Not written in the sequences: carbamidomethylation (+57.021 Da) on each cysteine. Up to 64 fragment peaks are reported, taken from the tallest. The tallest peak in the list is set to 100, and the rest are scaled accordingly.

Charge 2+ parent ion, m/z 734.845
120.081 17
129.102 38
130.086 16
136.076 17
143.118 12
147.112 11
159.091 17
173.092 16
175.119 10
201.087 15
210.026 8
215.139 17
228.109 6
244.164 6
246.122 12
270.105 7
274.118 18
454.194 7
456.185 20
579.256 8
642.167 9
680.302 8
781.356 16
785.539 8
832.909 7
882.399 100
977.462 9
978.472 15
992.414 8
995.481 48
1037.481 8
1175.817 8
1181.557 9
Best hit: AESWITTTDETSK (very strong, 99%)
Calculated monoisotopic mass: 1467.6729 Da
Share of listed intensity explained: 75%
Precursor neutral mass: 1467.675 Da
Assigned peaks:
* 882.399 = y8
* 995.481 = y9
* 129.102 = y1-H2O
* 456.185 = b4-H2O
* 274.118 = int SW
* 215.139 = int IT
* 159.091 = imm. W
* 781.356 = y7
* 173.092 = a2
* 130.086 = y1-NH3
* 978.472 = y9-NH3
* 201.087 = b2
* 246.122 = int SW-CO
* 147.112 = y1
* 977.462 = y9-H2O
* 1181.557 = y10
* 579.256 = y5
* 680.302 = y6
* 270.105 = b3-H2O

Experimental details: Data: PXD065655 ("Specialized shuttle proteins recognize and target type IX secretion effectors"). Sample organism: Flavobacterium johnsoniae. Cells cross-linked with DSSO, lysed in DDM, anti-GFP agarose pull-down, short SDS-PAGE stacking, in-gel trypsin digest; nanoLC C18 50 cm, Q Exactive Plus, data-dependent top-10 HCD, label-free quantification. Sample conditions: strain: CJ1827 (streptomycin-resistant derivative of ATCC 17061); material: cell lysate; medium: Casitone Yeast Extract (CYE); extract: anti-GFP co-immunoprecipitation after DSSO cross-linking. Proteolysis was carried out with trypsin. Acquired on Q Exactive Plus. Where isotope peaks gave a fragment's charge, it was converted to its singly charged m/z.